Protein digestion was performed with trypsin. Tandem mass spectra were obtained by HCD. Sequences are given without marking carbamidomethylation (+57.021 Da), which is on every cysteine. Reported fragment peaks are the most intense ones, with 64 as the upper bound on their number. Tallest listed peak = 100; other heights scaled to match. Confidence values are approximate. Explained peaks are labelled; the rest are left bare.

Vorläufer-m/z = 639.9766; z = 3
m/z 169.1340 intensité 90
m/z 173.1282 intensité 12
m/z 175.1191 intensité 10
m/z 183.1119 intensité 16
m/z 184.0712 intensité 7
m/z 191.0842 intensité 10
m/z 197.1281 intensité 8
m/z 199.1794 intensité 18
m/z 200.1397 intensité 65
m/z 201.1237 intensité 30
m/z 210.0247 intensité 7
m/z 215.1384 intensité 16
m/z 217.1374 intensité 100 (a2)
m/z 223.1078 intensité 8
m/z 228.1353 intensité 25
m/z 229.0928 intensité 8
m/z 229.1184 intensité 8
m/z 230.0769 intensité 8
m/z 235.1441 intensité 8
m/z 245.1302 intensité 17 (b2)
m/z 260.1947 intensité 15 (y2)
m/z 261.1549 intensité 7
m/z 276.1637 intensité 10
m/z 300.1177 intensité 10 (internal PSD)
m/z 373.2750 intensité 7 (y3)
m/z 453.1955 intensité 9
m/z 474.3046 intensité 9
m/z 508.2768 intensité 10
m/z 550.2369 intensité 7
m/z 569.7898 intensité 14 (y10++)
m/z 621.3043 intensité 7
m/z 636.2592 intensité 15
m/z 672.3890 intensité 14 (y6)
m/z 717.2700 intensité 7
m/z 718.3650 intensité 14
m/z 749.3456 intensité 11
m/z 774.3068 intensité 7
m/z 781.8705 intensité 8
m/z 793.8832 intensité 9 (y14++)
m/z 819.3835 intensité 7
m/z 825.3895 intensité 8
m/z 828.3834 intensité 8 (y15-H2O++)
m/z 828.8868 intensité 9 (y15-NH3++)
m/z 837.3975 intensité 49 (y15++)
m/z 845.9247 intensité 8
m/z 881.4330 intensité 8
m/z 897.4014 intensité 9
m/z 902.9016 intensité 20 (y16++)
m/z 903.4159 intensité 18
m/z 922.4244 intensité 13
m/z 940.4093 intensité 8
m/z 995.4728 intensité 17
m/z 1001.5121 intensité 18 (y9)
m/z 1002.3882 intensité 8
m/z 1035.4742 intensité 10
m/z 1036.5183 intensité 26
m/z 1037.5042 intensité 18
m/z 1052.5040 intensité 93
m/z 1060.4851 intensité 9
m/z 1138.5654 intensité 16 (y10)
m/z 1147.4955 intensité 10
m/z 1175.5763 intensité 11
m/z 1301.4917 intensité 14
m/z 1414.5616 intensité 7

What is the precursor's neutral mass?
1916.908 Da; that is (m/z − 1.00728) times 3.

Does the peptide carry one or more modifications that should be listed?
No, none to report.

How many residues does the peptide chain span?
Residue count: 17.

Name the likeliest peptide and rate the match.
1. IMSSTMEHTNNPSDLIK (near certain, 99%)

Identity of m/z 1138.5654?
At m/z 1138.5654: y10, corresponding to the last 10 residues (HTNNPSDLIK), charge 1+.

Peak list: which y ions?
y2, y3, y6, y9, y10, y14, y15 and y16.

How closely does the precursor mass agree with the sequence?
The computed m/z is 639.9730; the error is therefore +5.6 ppm.

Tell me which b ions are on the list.
b2.